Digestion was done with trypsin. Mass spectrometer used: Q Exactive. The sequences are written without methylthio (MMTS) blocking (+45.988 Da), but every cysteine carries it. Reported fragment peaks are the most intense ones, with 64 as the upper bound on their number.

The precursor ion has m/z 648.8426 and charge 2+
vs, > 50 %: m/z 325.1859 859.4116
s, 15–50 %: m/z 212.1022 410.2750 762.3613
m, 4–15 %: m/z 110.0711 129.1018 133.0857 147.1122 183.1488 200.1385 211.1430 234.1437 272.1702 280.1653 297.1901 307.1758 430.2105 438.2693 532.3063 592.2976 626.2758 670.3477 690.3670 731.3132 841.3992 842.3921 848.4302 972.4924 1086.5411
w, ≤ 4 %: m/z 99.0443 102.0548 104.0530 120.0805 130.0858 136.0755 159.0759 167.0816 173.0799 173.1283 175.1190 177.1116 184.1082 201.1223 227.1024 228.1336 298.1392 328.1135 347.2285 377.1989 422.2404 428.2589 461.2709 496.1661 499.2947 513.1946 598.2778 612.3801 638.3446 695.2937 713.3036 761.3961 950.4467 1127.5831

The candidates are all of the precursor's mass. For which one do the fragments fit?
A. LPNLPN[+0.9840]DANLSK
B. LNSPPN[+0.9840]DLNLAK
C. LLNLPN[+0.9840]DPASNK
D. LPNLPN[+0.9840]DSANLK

Answer: A

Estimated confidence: fairly high, 95%
Explained peaks: 129.10 = y1-H2O, 130.09 = y1-NH3, 147.11 = y1, 173.13 = int(LS-CO), 183.15 = a2, 184.11 = int(PN-CO), 200.14 = int(NL-CO), 201.12 = int(LS), 211.14 = b2, 212.10 = int(PN), 228.13 = int(NL), 234.14 = y2, 297.19 = a3, 307.18 = b3-H2O, 325.19 = b3, 328.11 = int(PN[+0.9840]D), 347.23 = y3, 410.28 = a4, 422.24 = int(PNLP), 430.21 = y8 2+, 438.27 = b4, 461.27 = y4, 513.19 = int(PN[+0.9840]DAN), 532.31 = y5, 592.30 = y11 2+, 626.28 = int(PN[+0.9840]DANL), 762.36 = y7, 841.40 = y8-H2O, 842.39 = y8-NH3, 859.41 = y8, 950.45 = b9, 972.49 = y9, 1086.54 = y10